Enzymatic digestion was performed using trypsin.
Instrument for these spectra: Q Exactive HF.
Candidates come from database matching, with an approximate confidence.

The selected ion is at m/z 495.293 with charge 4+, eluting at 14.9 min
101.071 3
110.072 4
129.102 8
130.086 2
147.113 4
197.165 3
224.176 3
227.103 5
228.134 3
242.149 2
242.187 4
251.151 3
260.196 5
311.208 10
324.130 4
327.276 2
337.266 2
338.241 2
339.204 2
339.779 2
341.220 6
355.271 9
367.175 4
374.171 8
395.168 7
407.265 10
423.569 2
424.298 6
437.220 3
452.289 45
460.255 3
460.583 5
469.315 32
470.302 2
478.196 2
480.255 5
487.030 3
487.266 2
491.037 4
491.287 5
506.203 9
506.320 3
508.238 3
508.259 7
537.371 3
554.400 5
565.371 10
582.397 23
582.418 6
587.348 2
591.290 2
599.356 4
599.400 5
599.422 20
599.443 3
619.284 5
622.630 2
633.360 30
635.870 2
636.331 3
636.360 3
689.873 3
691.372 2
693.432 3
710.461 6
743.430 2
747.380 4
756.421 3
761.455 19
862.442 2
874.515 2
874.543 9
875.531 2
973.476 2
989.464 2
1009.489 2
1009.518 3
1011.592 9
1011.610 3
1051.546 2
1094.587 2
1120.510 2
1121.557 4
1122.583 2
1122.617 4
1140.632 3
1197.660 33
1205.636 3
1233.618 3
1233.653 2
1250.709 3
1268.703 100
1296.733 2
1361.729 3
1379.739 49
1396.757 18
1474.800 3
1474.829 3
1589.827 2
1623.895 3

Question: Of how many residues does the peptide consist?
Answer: Its length is 17 residues.

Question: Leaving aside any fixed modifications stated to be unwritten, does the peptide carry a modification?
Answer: Modifications to report: none.

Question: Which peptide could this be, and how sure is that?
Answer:
  KLLNLQAGEHLKPEFLK (confident, 99%)

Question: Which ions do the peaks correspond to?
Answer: 1268.703 -> y11, 1379.739 -> y12-NH3, 452.289 -> b4-NH3, 1197.660 -> y10, 469.315 -> b4, 633.360 -> y5, 582.397 -> b5, 761.455 -> y6, 1396.757 -> y12, 407.265 -> y3, 565.371 -> b5-NH3, 874.543 -> y7, 1011.592 -> y8, 355.271 -> b3, 129.102 -> y1-H2O, 374.171 -> internal PEF, 395.168 -> internal AGEH, 341.220 -> internal LLN, 710.461 -> b6, 554.400 -> a5, 260.196 -> y2, 227.103 -> internal PE, 491.287 -> prec-NH3 4+ isotope, 491.037 -> prec-NH3 4+, 324.130 -> internal GEH, 1122.617 -> y9-H2O, 242.187 -> b2, 110.072 -> Imm-H, 147.113 -> y1, 228.134 -> internal LN, 693.432 -> b6-NH3, 101.071 -> Imm-Q, 1140.632 -> y9, 689.873 -> y12-H2O 2+, 224.176 -> b2-H2O, 1623.895 -> y14, 251.151 -> internal HL, 423.569 -> y11 3+, 327.276 -> a3, 338.241 -> b3-NH3, 242.149 -> internal LQ, 130.086 -> y1-NH3

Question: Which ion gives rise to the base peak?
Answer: m/z 1268.703 is labelled y11, which refers to the last 11 residues (AGEHLKPEFLK), charge 1+.

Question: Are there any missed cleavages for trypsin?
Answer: Yes; the enzyme missed 1, after K1.

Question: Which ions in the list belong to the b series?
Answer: b2, b3, b4, b5 and b6.

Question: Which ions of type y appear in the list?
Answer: y1, y2, y3, y5, y6, y7, y8, y9, y10, y11, y12 and y14.